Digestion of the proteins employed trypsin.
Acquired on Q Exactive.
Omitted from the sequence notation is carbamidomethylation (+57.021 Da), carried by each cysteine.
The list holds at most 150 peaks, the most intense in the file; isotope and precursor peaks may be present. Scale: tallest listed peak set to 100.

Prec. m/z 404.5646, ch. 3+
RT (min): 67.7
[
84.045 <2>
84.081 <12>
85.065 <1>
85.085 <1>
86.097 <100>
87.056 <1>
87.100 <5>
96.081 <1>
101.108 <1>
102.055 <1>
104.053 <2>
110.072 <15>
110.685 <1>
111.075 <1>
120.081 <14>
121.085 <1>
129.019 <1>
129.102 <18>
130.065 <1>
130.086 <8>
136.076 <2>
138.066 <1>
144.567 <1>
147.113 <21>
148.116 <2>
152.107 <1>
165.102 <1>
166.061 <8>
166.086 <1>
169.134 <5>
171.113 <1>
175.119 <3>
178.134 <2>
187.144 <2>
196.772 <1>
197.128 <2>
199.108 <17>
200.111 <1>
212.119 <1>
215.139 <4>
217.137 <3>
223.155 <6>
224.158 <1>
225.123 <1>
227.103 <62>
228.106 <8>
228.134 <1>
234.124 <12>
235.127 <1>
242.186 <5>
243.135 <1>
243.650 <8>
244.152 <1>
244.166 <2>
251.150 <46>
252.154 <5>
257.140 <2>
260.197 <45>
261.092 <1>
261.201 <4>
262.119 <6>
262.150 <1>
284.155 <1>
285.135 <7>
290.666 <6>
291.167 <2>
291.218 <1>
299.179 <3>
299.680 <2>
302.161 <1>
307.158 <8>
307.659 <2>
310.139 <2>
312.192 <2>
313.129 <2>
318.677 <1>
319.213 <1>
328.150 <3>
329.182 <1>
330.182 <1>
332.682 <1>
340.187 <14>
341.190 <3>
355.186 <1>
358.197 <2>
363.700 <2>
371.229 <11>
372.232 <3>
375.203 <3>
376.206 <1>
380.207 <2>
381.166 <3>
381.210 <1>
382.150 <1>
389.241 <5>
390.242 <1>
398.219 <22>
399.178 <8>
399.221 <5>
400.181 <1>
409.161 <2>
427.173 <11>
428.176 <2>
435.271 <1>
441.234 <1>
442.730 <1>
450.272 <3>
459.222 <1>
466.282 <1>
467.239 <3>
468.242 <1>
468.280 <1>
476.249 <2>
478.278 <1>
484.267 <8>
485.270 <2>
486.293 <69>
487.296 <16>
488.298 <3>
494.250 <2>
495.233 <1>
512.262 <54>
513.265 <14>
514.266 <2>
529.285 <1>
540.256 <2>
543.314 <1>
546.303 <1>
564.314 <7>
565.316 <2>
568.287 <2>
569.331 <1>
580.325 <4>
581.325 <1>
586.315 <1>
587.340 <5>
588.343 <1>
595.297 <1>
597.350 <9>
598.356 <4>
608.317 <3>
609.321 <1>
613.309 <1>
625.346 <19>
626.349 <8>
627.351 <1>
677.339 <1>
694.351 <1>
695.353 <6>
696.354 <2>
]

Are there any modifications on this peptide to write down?
None.

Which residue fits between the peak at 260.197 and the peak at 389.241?
Between the peaks lies a gap of 129.044, matching glutamate (E), for which the residue mass is 129.043.

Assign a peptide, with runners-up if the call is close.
{"LHFNITPEIK": 0.99}

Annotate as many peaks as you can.
y1 = 147.11 | y2 = 260.20 | y3 = 389.24 | y4 = 486.29 | y4^2 = 243.65 | y5 = 587.34 | b2 = 251.15 | b3 = 398.22 | b4 = 512.26 | b5 = 625.35 | b6^2 = 363.70 | y1-18 = 129.10 | y1-17 = 130.09 | y2-18 = 242.19 | y3-18 = 371.23 | y4-18 = 468.28 | y5-18 = 569.33 | b3-18 = 380.21 | b4-18 = 494.25 | b4-17 = 495.23 | b5-17 = 608.32 | b6-17^2 = 355.19 | a2 = 223.16 | a4 = 484.27 | a5 = 597.35 | int. TP-28 = 171.11 | int. IT-28 = 187.14 | int. IT-18 = 197.13 | int. TP = 199.11 | int. IT = 215.14 | int. EI-18 = 225.12 | int. PE = 227.10 | int. NI = 228.13 | int. FN-28 = 234.12 | int. EI = 243.14 | int. HF-28 = 257.14 | int. FN = 262.12 | int. HF = 285.14 | int. TPE-18 = 310.14 | int. ITP = 312.19 | int. TPE = 328.15 | int. NIT = 329.18 | int. PEI = 340.19 | int. FNI = 375.20 | int. HFN = 399.18 | int. ITPE = 441.23 | int. FNIT = 476.25 | Imm-E-18 = 84.05 | Imm-K-17 = 84.08 | Imm-L/I = 86.10 | Imm-N = 87.06 | Imm-K = 101.11 | Imm-E = 102.06 | Imm-H = 110.07 | Imm-F = 120.08 | Imm-K-17 iso1 = 85.09 | Imm-L/I iso1 = 87.10 | Imm-H iso1 = 111.08 | Imm-F iso1 = 121.09 | y1 iso1 = 148.12 | int. TP iso1 = 200.11 | a2 iso1 = 224.16 | int. PE iso1 = 228.11 | int. FN-28 iso1 = 235.13 | y4^2 iso1 = 244.15 | b2 iso1 = 252.15 | y2 iso1 = 261.20 | int. PEI iso1 = 341.19 | y3-18 iso1 = 372.23 | int. FNI iso1 = 376.21 | b3-18 iso1 = 381.21 | y3 iso1 = 390.24 | b3 iso1 = 399.22 | int. HFN iso1 = 400.18 | a4 iso1 = 485.27 | y4 iso1 = 487.30 | y4 iso2 = 488.30 | b4 iso1 = 513.27 | b4 iso2 = 514.27 | y5 iso1 = 588.34 | a5 iso1 = 598.36 | b5-17 iso1 = 609.32 | b5 iso1 = 626.35 | b5 iso2 = 627.35